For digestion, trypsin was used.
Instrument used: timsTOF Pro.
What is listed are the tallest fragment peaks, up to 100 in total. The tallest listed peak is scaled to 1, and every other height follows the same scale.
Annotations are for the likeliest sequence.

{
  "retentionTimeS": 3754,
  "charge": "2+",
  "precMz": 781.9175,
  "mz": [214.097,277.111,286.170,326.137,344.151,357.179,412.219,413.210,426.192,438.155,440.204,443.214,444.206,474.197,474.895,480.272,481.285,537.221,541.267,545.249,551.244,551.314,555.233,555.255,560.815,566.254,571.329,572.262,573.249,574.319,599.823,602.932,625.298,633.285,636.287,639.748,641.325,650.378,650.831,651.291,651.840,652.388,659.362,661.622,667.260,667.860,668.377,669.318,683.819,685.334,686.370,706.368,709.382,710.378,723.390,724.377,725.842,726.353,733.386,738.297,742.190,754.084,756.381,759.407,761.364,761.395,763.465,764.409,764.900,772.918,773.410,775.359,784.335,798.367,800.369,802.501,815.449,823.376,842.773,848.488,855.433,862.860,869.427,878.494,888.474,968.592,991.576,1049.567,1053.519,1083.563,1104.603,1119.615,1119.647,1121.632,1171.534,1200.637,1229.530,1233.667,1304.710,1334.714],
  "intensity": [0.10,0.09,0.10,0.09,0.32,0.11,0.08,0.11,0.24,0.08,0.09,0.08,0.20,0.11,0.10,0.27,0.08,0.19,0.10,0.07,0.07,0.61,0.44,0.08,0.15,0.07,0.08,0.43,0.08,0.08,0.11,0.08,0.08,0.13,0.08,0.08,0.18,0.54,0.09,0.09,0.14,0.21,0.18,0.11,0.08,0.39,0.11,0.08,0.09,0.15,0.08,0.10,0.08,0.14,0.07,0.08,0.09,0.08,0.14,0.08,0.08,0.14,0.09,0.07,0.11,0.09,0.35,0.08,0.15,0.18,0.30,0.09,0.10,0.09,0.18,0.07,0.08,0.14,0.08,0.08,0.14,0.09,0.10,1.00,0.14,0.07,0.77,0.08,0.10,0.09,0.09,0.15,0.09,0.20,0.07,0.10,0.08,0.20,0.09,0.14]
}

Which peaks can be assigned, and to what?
{"344.151": "int(TNQ)", "426.192": "b4-H2O", "444.206": "b4", "480.272": "y4", "551.314": "y5", "555.233": "b5-NH3", "572.262": "b5", "650.378": "y6", "659.362": "y12-NH3 2+", "667.860": "y12 2+", "685.334": "b6", "723.390": "y13-H2O 2+", "763.465": "y7", "772.918": "precursor-H2O 2+", "773.410": "precursor-NH3 2+", "800.369": "b7", "878.494": "y8", "991.576": "y9", "1083.563": "b10", "1119.647": "y10", "1233.667": "y11", "1334.714": "y12"}

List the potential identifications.
VETNQLDLVASFVK (prob. 0.99)

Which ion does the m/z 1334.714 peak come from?
Assignment for m/z 1334.714: y12, i.e. the last 12 residues (TNQLDLVASFVK), charge 1+.

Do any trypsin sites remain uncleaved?
Missed cleavages: none.

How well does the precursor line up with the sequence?
theoretical_mz=781.9249; error=-9.4 ppm.

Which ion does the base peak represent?
The peak at m/z 878.494 belongs to y8, i.e. the last 8 residues (DLVASFVK), charge 1+.